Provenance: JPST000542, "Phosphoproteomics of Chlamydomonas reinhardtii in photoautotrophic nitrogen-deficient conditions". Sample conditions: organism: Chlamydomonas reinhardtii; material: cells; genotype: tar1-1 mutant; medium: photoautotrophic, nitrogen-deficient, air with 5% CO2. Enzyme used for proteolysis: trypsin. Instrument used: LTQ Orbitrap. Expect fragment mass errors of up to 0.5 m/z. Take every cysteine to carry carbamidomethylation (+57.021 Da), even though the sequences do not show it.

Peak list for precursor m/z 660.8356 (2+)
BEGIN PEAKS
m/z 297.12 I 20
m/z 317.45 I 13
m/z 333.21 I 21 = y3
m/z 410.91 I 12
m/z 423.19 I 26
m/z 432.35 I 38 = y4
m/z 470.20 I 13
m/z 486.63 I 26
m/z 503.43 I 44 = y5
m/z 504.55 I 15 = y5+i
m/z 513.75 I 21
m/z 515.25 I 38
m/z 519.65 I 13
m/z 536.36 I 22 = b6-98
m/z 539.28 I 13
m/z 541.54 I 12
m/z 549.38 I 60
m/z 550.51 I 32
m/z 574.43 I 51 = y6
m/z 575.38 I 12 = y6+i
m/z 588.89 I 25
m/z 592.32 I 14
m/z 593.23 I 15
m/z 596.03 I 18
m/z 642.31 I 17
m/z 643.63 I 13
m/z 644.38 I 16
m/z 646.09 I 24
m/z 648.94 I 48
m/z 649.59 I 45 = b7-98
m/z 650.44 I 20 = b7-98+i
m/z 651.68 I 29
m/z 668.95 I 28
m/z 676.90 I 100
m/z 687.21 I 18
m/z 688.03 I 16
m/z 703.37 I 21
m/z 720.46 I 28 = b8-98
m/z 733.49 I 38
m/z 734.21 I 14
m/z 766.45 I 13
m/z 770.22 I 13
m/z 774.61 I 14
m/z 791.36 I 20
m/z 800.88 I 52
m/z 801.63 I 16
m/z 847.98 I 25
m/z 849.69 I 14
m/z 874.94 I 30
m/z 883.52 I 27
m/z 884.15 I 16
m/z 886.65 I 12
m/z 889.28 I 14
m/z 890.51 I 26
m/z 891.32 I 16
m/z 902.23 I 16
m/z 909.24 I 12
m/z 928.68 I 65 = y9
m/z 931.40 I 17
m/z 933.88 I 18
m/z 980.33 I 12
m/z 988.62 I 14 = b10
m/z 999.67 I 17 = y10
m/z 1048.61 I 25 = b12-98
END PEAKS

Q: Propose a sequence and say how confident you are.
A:
1. GS[+79.9663]PAQLLAAVSAR (confidence 99%)